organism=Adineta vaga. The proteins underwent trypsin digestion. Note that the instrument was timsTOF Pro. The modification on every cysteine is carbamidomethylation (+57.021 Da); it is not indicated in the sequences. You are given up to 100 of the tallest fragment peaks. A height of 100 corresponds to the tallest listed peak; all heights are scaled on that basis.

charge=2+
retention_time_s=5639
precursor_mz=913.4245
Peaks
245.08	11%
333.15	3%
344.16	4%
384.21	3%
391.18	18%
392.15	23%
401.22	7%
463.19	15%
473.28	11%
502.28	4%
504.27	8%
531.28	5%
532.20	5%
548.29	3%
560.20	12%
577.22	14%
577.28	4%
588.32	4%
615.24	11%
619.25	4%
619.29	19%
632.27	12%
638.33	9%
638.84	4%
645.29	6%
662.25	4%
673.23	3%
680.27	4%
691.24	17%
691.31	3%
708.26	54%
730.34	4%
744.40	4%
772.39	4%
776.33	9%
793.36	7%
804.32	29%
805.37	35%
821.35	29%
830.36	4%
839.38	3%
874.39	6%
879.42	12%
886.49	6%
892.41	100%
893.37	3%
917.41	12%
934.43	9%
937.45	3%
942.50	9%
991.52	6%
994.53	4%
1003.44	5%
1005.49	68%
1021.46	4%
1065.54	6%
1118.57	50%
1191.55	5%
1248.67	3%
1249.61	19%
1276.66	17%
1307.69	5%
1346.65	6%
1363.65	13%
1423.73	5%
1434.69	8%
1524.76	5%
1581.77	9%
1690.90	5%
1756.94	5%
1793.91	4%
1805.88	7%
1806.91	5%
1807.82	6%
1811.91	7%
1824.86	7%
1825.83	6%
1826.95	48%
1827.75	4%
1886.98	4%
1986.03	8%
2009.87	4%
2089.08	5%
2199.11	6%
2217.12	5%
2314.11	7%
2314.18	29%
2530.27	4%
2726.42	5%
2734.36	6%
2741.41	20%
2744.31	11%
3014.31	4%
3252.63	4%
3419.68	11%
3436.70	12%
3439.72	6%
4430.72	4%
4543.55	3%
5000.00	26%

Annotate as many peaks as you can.
y3 (391.18), y4 (504.27), y5 (619.29), y6 (805.37), y7 (892.41), y8 (1005.49), y9 (1118.57), y10 (1249.61), y11 (1363.65), y12 (1434.69), y13 (1581.77), b2 (245.08), b3 (392.15), b4 (463.19), b5 (577.22), b6 (708.26), b7 (821.35), b8 (934.43), b9 (1021.46), y7-H2O (874.39), y11-NH3 (1346.65), b5-NH3 (560.20), b6-NH3 (691.24), b7-NH3 (804.32), b8-NH3 (917.41), a6 (680.27), precursor (1825.83), int FAN (333.15)

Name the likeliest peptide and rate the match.
- DEFANMLISWDIDEK, probability 0.99